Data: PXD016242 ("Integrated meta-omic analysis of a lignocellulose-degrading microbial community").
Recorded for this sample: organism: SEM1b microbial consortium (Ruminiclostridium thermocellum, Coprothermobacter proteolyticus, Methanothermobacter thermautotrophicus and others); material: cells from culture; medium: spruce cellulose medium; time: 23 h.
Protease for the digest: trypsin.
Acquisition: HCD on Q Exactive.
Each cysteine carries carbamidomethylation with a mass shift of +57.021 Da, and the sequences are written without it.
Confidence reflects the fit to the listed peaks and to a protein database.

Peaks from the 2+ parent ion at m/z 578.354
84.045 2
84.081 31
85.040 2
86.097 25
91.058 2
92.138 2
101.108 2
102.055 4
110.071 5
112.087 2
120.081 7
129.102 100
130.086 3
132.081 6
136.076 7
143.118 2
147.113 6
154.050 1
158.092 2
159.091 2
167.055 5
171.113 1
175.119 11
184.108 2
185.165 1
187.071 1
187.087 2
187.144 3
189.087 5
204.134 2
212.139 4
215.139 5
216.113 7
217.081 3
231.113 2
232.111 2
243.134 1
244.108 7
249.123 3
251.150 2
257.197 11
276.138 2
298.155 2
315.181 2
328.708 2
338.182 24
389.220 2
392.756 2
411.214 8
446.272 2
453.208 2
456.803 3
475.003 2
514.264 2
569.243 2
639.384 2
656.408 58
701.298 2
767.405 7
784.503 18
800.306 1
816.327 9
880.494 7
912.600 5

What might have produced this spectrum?
GWKKPISIAR
Probability: 0.99

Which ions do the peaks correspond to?
imm(K-NH3) = 84.08, imm(L/I) = 86.10, imm(K) = 101.11, imm(R-NH3) = 112.09, y1-NH3 = 158.09, imm(W) = 159.09, y1 = 175.12, a2 = 216.11, b2 = 244.11, y6^2 = 328.71, y7^2 = 392.76, y4 = 446.27, y8^2 = 456.80, y6-NH3 = 639.38, y6 = 656.41, y7 = 784.50, y8 = 912.60

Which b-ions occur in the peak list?
b2.

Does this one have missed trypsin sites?
1, on the C-terminal side of K3.